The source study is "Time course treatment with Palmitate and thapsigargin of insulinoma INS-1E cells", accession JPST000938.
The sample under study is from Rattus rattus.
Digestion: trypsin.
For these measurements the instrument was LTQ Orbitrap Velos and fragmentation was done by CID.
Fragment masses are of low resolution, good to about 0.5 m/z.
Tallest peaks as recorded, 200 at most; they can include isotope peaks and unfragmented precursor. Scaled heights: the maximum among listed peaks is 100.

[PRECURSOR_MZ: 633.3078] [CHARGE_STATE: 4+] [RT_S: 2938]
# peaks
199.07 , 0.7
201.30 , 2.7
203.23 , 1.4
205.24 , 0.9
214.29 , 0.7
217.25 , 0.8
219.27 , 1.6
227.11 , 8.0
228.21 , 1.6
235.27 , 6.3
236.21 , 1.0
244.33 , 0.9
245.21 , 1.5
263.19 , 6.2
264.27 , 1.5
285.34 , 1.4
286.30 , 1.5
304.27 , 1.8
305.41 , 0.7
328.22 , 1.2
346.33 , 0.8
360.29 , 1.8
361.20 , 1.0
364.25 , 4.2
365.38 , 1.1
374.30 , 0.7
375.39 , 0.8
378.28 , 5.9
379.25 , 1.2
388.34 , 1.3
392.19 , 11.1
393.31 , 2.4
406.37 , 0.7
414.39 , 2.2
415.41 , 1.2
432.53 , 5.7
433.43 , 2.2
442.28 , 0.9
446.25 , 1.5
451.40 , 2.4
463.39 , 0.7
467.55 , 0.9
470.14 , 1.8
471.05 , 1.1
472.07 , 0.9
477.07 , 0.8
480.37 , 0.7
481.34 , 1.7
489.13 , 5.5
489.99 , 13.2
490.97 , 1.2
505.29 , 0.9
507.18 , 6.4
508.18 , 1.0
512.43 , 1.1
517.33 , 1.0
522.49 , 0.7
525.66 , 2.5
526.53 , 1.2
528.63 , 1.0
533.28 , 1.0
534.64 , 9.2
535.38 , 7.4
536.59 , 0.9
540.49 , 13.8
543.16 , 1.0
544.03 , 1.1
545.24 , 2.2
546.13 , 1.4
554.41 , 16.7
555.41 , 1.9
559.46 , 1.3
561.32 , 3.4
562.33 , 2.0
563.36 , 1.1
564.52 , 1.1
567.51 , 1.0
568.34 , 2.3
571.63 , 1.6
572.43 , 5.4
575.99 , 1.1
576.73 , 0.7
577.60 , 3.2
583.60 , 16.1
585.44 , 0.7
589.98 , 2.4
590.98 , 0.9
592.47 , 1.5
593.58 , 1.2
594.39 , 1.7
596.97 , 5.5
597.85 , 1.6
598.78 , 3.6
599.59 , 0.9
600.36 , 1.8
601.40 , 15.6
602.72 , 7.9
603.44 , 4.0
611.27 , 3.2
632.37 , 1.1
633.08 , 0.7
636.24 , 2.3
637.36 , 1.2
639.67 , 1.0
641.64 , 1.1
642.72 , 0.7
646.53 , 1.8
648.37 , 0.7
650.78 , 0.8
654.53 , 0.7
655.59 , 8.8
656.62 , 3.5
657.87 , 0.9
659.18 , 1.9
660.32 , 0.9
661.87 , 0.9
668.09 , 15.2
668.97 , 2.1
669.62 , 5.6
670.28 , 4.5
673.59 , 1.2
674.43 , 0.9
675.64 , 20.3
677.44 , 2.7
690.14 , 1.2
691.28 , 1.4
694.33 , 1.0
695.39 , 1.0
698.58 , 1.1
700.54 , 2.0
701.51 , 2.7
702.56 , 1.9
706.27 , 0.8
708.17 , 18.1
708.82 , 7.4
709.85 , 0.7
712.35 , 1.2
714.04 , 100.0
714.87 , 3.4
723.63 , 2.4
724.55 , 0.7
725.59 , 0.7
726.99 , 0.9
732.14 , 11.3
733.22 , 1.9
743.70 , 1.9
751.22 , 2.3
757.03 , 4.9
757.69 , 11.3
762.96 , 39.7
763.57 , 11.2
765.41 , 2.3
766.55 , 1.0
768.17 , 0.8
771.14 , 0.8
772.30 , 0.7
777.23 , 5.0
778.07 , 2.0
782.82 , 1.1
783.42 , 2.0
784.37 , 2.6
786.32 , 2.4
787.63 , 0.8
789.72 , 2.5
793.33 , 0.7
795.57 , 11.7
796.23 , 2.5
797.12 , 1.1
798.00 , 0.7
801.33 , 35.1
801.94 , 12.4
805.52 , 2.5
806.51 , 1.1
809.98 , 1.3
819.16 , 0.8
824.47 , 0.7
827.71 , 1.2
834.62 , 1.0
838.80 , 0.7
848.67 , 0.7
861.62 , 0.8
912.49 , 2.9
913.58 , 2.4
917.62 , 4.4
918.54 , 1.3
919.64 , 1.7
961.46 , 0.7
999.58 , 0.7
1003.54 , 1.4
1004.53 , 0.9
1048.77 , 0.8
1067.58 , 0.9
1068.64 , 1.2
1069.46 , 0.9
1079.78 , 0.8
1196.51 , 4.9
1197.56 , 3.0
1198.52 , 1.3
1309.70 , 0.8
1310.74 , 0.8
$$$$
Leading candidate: (+42.01)-SDFDEFERQLNENK(+304.21)QER - very strong
PTMs: acetylation on the N-terminus and an iTRAQ 8-plex tag on K14; Theoretical neutral mass: 2529.2039 Da; Error: -0.7 ppm; Share of listed intensity explained: 48%; Cleavages seen: 12 of 16; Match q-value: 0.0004; Protein: Splicing factor U2AF subunit (U2af2, F2Z3T9); Location: 2-18
What each peak is:
- 227.11: b_2-H2O
- 392.19: b_3
- 393.31: b_3 isotope
- 489.13: b_4-H2O
- 489.99: y_5++
- 507.18: b_4
- 508.18: b_4 isotope
- 534.64: b_8++ or y_10-H2O+++
- 540.49: y_10+++
- 554.41: y_6++
- 583.60: y_11+++
- 598.78: b_9++
- 636.24: b_5
- 637.36: b_5 isotope
- 655.59: b_10++
- 668.09: y_8++
- 675.64: y_13+++
- 714.04: y_14+++
- 732.14: y_9++
- 762.96: y_15+++
- 783.42: b_6
- 801.33: y_16+++
- 912.49: b_7
- 1196.51: b_9
- 1197.56: b_9 isotope